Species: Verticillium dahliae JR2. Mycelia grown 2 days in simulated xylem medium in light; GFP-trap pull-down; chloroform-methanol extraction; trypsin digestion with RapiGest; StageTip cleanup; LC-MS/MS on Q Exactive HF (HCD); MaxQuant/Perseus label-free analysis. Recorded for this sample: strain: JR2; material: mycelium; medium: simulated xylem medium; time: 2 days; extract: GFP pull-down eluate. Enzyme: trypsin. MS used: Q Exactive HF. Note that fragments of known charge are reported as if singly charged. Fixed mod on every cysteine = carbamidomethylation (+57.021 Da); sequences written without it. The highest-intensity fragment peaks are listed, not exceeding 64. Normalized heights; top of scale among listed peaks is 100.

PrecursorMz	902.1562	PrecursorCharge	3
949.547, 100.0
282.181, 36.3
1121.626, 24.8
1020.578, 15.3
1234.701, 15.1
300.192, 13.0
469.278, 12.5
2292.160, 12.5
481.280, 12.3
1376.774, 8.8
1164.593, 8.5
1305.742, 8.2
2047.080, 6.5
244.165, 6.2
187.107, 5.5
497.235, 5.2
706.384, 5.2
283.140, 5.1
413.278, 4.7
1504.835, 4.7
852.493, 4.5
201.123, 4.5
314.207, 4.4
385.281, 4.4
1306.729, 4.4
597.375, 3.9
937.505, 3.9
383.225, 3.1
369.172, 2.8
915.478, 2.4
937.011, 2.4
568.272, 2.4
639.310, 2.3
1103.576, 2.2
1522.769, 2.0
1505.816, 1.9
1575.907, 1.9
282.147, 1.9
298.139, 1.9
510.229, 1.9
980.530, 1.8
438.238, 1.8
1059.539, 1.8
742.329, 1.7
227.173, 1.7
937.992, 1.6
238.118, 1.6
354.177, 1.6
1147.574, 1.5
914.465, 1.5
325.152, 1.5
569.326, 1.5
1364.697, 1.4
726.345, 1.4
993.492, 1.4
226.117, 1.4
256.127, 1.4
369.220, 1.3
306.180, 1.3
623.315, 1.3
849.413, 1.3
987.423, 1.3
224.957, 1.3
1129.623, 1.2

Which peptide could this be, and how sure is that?
VSLLSSASSPAEAQAALTAPPSAKPQPK
Reliability: 0.99

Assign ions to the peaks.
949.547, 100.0 y9
282.181, 36.3 b3-H2O
1121.626, 24.8 y11
1020.578, 15.3 y10
1234.701, 15.1 y12
300.192, 13.0 b3
469.278, 12.5 y4
2292.160, 12.5 y24
481.280, 12.3 int(PPSAK)
1376.774, 8.8 y14
1164.593, 8.5 unassigned
1305.742, 8.2 y13
2047.080, 6.5 y21
244.165, 6.2 y2
187.107, 5.5 b2
497.235, 5.2 int(PAEAQ)
706.384, 5.2 unassigned
283.140, 5.1 unassigned
413.278, 4.7 b4
1504.835, 4.7 y15
852.493, 4.5 y8
201.123, 4.5 int(SL)
314.207, 4.4 int(SLL)
385.281, 4.4 a4
1306.729, 4.4 unassigned
597.375, 3.9 y5
937.505, 3.9 y19²⁺ iso1
383.225, 3.1 unassigned
369.172, 2.8 unassigned
915.478, 2.4 unassigned
937.011, 2.4 y19²⁺
568.272, 2.4 int(PAEAQA)
639.310, 2.3 unassigned
1103.576, 2.2 unassigned
1522.769, 2.0 unassigned
1505.816, 1.9 unassigned
1575.907, 1.9 y16
282.147, 1.9 unassigned
298.139, 1.9 int(PAE)
510.229, 1.9 unassigned
980.530, 1.8 y20²⁺
438.238, 1.8 unassigned
1059.539, 1.8 unassigned
742.329, 1.7 unassigned
227.173, 1.7 int(LL)
937.992, 1.6 unassigned
238.118, 1.6 int(SPA-H2O)
354.177, 1.6 unassigned
1147.574, 1.5 unassigned
914.465, 1.5 unassigned
325.152, 1.5 unassigned
569.326, 1.5 b6-H2O
1364.697, 1.4 unassigned
726.345, 1.4 unassigned
993.492, 1.4 unassigned
226.117, 1.4 int(PQ)
256.127, 1.4 int(SPA)
369.220, 1.3 y7-H2O²⁺
306.180, 1.3 unassigned
623.315, 1.3 unassigned
849.413, 1.3 unassigned
987.423, 1.3 unassigned
224.957, 1.3 unassigned
1129.623, 1.2 unassigned

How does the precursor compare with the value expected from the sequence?
The m/z should be 902.1554 in theory, so the error is +0.9 ppm.

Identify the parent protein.
BAR domain-containing protein (BJF96_g115, A0AA44WTI0), residues 95 to 122 (shared; other genes: 1).